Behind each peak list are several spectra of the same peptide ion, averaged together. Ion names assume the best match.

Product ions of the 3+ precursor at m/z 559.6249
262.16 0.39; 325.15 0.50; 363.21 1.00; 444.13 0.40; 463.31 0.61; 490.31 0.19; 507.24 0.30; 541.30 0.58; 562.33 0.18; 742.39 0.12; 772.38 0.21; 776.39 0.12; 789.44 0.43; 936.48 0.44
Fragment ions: y2 at 262.16; y3 at 363.21; y7 at 789.44; y8 at 936.48; b5 at 541.30; y7-NH3 at 772.38
First choice: TDPNLTVFNNVVTSR
Chance of being right: 90%
Competing matches: n/a
Calculated mass: 1675.8529 Da | Bonds covered: 5 of 14 | Protein match: Phosphoethanolamine transferase EptC (eptC, P0CB39) | Protein positions: 271-285 | Residues whose order the peaks leave open: T1-L5, T6-V7, N9-V12, S14-R15

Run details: The sample comes from Escherichia coli. Fragmentation technique: HCD. Expect fragment mass errors of up to 0.5 m/z.